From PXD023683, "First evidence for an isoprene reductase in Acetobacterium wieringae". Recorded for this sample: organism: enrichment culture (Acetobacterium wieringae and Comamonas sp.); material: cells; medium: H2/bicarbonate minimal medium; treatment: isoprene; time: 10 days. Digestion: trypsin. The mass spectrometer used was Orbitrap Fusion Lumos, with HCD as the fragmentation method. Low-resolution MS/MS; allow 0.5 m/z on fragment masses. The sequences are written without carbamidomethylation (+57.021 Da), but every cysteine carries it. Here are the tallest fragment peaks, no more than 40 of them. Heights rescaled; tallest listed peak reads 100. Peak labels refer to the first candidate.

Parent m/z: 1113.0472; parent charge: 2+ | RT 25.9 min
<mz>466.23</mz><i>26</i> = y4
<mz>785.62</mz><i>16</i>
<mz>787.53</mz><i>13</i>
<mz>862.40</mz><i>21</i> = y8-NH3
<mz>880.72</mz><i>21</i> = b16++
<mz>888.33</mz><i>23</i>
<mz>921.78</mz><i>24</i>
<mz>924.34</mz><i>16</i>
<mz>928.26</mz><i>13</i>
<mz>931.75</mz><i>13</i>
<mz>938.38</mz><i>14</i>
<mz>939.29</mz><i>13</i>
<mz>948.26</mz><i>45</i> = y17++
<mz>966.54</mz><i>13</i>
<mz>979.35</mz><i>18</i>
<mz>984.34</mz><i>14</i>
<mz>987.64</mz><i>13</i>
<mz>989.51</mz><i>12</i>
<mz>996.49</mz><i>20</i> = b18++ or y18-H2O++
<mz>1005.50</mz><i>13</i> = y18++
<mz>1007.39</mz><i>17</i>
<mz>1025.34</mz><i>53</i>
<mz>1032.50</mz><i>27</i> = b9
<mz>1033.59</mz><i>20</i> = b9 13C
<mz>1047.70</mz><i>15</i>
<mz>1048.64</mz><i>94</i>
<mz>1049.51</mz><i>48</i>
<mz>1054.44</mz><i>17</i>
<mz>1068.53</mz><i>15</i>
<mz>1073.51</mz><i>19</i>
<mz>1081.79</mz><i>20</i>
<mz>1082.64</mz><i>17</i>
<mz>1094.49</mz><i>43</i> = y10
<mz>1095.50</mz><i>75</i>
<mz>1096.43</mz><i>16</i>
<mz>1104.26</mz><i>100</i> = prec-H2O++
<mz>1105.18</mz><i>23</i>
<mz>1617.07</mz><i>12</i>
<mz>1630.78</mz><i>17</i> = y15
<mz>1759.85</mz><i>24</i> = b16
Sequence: KSDYTPSRPVTNQGIDTMSK
Confidence in the match: 0.90
Alternatives: none
Modified residues: none | Mass error: +0.2 ppm | Backbone bonds with an ion: 6 of 19 | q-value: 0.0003 | Residues whose order the peaks leave open: K1-S2, Y4-T5, P6-P9, T11-D16, T17-K20